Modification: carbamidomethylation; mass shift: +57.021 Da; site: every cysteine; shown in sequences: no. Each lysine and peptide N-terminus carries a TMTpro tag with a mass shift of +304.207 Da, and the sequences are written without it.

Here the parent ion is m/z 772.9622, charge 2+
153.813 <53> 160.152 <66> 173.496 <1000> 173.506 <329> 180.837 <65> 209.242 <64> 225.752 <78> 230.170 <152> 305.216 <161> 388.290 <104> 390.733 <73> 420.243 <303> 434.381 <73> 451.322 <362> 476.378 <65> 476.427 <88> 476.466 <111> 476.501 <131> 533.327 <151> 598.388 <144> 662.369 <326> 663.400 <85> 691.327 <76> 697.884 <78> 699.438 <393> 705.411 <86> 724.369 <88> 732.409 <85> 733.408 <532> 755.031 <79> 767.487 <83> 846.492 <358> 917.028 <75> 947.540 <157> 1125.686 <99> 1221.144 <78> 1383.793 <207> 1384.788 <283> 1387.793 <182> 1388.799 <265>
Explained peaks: 305.216 -> intact tag, 420.243 -> b1, 451.322 -> y1, 533.327 -> b2, 598.388 -> y2, 662.369 -> b3, 699.438 -> y3, 705.411 -> a4, 733.408 -> b4, 846.492 -> b5, 947.540 -> b6, 1125.686 -> y7
Assignment: DLEAITFK
Confidence: 99%
Modifications: only the fixed ones | Formula: C59[13C]14H119N11[15N]4O20 | Monoisotopic mass: 1543.9107 Da | Bond coverage: 7 of 7 | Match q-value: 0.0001 | Species: Mus musculus | Order not shown by the fragments: none

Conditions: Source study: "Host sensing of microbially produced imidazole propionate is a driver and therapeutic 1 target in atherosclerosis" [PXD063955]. Derived from Mus musculus. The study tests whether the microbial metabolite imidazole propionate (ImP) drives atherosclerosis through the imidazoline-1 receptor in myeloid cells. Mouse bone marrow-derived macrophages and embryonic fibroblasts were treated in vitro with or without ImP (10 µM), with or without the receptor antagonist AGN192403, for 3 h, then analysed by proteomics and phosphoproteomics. The protease used was trypsin. The mass spectrometer used was Orbitrap Fusion, with HCD as the fragmentation method.